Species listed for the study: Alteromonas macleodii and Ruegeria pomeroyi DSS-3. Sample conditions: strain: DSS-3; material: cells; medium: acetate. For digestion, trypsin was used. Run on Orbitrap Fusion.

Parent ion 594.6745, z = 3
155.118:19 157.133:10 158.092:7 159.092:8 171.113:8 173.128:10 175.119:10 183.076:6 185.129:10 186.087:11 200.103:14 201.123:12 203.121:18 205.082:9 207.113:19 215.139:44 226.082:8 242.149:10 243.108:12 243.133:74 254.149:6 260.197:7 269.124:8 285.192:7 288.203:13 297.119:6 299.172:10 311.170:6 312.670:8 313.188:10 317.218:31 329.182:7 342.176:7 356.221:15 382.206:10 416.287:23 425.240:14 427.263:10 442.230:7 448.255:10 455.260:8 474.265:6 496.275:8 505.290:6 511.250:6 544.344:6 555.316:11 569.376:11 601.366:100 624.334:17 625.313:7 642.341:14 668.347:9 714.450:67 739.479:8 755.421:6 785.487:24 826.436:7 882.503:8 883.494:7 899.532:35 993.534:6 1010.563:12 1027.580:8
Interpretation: IEIAQSLQNALGQVGIK (prob. 99%)
Modified residues: none | Formula: C78H136N22O25 | Theoretical neutral mass: 1781.0047 Da | Mass error: -1.7 ppm | Bonds covered: 13 of 16 | Protein: Peptide/opine/nickel uptake family ABC transporter, periplasmic substrate-binding protein (SPO1543, Q5LT71) | Species: Ruegeria pomeroyi | Order taken from the database: I1-E2, A4-Q5, I16-K17
What each peak is: 260.197 y2, 317.218 y3, 416.287 y4, 544.344 y5, 601.366 y6, 714.450 y7, 785.487 y8, 899.532 y9, 1027.580 y10, 243.133 b2, 356.221 b3, 555.316 b5, 642.341 b6, 755.421 b7, 883.494 b8, 882.503 y9-NH3, 1010.563 y10-NH3, 624.334 b6-H2O, 625.313 b6-NH3, 215.139 a2, 157.133 IA-CO internal, 158.092 NA-CO internal, 171.113 LG internal, 173.128 SL-CO internal, 185.129 IA internal, 186.087 NA internal, 200.103 AQ internal, 201.123 SL internal, 242.149 LQ internal, 243.108 QN internal, 299.172 NAL internal, 311.170 QSL-H2O internal, 313.188 IAQ internal, 329.182 QSL internal, 342.176 GQVG internal, 442.230 EIAQ internal